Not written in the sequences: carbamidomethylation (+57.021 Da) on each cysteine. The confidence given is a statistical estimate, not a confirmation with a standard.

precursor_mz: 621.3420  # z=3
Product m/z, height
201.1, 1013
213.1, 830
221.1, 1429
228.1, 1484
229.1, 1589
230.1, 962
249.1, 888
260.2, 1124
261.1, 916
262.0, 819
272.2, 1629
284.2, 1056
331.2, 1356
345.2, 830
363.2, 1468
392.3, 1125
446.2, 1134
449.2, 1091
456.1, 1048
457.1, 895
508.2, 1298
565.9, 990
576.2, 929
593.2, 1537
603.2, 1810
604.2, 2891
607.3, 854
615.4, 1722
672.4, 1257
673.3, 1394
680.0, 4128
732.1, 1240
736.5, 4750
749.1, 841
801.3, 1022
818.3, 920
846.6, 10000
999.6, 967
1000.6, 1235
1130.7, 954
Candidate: GLGYIDIMK[Butyryl]QNLDALK
Chance of being right: 0.70
Close rivals: none of these - 0.30
Precursor neutral mass: 1861.004 Da
Fragment assignments: 228.1 -> b3, 260.2 -> y2, 331.2 -> y3, 446.2 -> y4, 565.9 -> y9²⁺, 615.4 -> precursor-H2O³⁺, 673.3 -> y6, 680.0 -> y11²⁺, 736.5 -> y12²⁺, 801.3 -> y7, 818.3 -> y13²⁺, 846.6 -> y14²⁺, 999.6 -> y8, 1130.7 -> y9

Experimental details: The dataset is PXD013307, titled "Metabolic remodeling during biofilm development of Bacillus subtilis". Material from Bacillus subtilis subsp. subtilis NCIB 3610 = ATCC 6051 = DSM 10 was analysed. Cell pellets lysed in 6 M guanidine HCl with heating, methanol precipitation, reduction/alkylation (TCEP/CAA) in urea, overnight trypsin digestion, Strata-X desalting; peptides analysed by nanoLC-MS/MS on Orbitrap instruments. The sample: strain: NCIB 3610; material: pellicle biofilm cells; time: 28 h. Proteolysis: trypsin. Ion dissociation was performed by HCD. Fragments were measured at unit resolution, so match them within 0.5 m/z.